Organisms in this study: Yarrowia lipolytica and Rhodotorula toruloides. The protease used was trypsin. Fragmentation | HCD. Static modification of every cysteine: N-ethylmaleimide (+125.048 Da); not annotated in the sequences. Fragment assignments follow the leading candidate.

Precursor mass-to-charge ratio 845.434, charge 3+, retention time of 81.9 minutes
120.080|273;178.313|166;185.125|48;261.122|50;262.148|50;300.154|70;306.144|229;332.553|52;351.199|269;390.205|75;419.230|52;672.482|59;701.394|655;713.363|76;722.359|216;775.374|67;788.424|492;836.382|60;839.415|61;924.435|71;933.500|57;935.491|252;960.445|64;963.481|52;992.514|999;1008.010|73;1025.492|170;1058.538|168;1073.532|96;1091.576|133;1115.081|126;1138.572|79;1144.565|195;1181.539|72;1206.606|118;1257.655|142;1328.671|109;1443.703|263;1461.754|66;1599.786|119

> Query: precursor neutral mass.
The expression (m/z − 1.00728) × 3 evaluates to 2533.280 Da.

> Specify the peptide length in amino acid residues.
It contains 24 residues.

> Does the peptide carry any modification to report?
No, there is none to report.

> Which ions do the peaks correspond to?
y3 at 390.205, y6 at 701.394, y6++ at 351.199, y7 at 788.424, y8 at 935.491, y9 at 992.514, y10 at 1091.576, y11 at 1206.606, y14 at 1461.754, y19++ at 1008.010, y20++ at 1058.538, y21++ at 1115.081, b3 at 306.144, b4 at 419.230, b9 at 960.445, b10 at 1073.532, b11 at 1144.565, b12 at 1257.655, b13 at 1328.671, b14 at 1443.703, b14++ at 722.359, b16 at 1599.786, b14-H2O++ at 713.363, precursor-H2O+++ at 839.415, internal LAD at 300.154, imm F at 120.080

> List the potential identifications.
SAFLTSDTHIALADVGFSPTLSQR
Chance of being right: 0.99

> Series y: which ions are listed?
y3, y6, y7, y8, y9, y10, y11, y14, y19, y20 and y21.

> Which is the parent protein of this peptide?
Enhancer of mRNA-decapping protein 3 (FGENESH: predicted gene_6.145, A0A0K3CFM4, Rhodotorula toruloides), residues 515 to 538.